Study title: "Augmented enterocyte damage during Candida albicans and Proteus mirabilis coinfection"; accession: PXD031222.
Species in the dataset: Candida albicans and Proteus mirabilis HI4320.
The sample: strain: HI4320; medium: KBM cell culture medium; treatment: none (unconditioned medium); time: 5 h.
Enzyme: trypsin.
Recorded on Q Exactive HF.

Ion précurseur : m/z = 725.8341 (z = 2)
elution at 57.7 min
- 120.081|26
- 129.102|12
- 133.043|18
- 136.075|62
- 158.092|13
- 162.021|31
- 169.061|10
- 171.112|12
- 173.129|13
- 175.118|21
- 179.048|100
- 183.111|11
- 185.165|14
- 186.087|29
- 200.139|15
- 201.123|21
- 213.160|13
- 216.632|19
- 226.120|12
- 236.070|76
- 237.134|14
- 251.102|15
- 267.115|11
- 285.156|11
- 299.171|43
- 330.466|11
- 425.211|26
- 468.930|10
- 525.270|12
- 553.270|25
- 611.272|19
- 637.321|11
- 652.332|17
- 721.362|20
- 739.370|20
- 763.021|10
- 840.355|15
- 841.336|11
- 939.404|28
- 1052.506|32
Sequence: SLSQHVSVVDYGC(cam)
Posterior probability: 0.99
Mods: carbamidomethylation on C13; Chemical formula: C61H95N17O22S; Precursor error: -1.5 ppm; Bonds covered: 6 of 12; Taxon: Proteus mirabilis; Neutral mass: 1449.654 Da
Peaks accounted for: 133.043 imm C(cam) | 136.075 imm Y | 173.129 a2 | 179.048 y1 | 183.111 b2-H2O | 201.123 b2 | 236.070 y2 | 237.134 int. HV | 553.270 b5 | 652.332 b6 | 721.362 b7-H2O | 739.370 b7